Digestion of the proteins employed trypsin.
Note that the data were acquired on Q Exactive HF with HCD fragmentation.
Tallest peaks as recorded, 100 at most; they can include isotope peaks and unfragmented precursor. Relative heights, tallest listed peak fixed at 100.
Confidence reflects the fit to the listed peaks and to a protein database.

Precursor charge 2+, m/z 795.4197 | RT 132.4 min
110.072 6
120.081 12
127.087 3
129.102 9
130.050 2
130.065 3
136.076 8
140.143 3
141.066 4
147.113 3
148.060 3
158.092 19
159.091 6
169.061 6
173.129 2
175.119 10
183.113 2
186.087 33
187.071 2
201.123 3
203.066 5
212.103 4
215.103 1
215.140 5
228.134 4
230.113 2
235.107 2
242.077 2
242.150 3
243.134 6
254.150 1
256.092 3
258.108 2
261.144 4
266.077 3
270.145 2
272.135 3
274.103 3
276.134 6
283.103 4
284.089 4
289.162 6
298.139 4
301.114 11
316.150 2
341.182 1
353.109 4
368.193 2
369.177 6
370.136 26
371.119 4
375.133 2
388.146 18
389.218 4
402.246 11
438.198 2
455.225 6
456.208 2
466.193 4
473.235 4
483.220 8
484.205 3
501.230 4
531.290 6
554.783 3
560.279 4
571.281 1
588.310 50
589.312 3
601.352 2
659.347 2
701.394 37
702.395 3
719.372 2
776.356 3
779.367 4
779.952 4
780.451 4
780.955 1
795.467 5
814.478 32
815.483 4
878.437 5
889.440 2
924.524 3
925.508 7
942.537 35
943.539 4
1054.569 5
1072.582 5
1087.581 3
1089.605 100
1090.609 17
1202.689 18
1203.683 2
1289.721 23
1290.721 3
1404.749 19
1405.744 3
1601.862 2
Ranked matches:
1) NADSIFQLLGELNR	secure
Mods: none
Formula: C69H112N20O23
Calculated monoisotopic mass: 1588.8209 Da
Residues the ladder does not order: N1-A2
Identified fragments:
175.119: y1+
289.162: y2+
402.246: y3+
531.290: y4+
588.310: y5+
701.394: y6+
814.478: y7+
942.537: y8+
1089.605: y9+
1202.689: y10+
1289.721: y11+
1404.749: y12+
186.087: b2+
301.114: b3+
388.146: b4+
501.230: b5+
776.356: b7+
889.440: b8+
272.135: y2-NH3+
571.281: y5-NH3+
924.524: y8-H2O+
925.508: y8-NH3+
1072.582: y9-NH3+
169.061: b2-NH3+
283.103: b3-H2O+
284.089: b3-NH3+
370.136: b4-H2O+
371.119: b4-NH3+
483.220: b5-H2O+
484.205: b5-NH3+
158.092: a2+
473.235: a5+
173.129: int. SI-CO
183.113: int. SI-H2O
187.071: int. AD
201.123: int. SI
203.066: int. DS
215.140: int. EL-CO
228.134: int. LN
242.150: int. QL
243.134: int. EL
256.092: int. ADS-H2O
274.103: int. ADS
276.134: int. FQ
298.139: int. DSI-H2O
316.150: int. DSI
389.218: int. IFQ
120.081: imm(F)
589.312: y5+ isotope
702.395: y6+ isotope
815.483: y7+ isotope
943.539: y8+ isotope
1090.609: y9+ isotope
1203.683: y10+ isotope
1290.721: y11+ isotope
1405.744: y12+ isotope